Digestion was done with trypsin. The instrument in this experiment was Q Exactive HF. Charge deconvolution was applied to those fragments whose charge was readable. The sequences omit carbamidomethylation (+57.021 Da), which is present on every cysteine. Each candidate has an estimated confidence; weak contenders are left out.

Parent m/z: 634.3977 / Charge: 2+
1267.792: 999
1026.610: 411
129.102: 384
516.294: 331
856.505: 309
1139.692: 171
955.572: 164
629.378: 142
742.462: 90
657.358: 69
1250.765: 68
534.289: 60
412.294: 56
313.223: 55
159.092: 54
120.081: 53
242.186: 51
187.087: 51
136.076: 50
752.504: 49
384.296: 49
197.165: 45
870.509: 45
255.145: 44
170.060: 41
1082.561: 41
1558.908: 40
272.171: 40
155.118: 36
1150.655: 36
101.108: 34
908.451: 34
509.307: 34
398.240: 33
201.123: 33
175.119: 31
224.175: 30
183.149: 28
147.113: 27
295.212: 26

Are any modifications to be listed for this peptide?
No, none to report.

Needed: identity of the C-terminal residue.
That is arginine (R).

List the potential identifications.
KLAVNLIPFPR (prob. 0.99)

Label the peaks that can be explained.
| m/z | ion |
|---|---|
| 101.11 | a(1) |
| 120.08 | imm(F) |
| 175.12 | y(1) |
| 224.18 | b(2)-H2O |
| 242.19 | b(2) |
| 255.15 | y(2)-NH3 |
| 272.17 | y(2) |
| 295.21 | b(3)-H2O |
| 313.22 | b(3) |
| 384.30 | a(4) |
| 398.24 | internal LAVN |
| 412.29 | b(4) |
| 509.31 | b(5)-NH3 |
| 516.29 | y(4) |
| 629.38 | y(5) |
| 742.46 | y(6) |
| 752.50 | b(7) |
| 856.51 | y(7) |
| 955.57 | y(8) |
| 1026.61 | y(9) |
| 1139.69 | y(10) |
| 1267.79 | precursor |

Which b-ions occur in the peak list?
b2, b3, b4 and b7.

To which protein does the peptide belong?
Tubulin beta-4 chain (TUBB4, P24636), residues 252 to 262; the same sequence is also encoded elsewhere (other genes: 15).

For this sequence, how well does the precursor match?
Referenced to the computed m/z of 634.3979, the error is -0.3 ppm.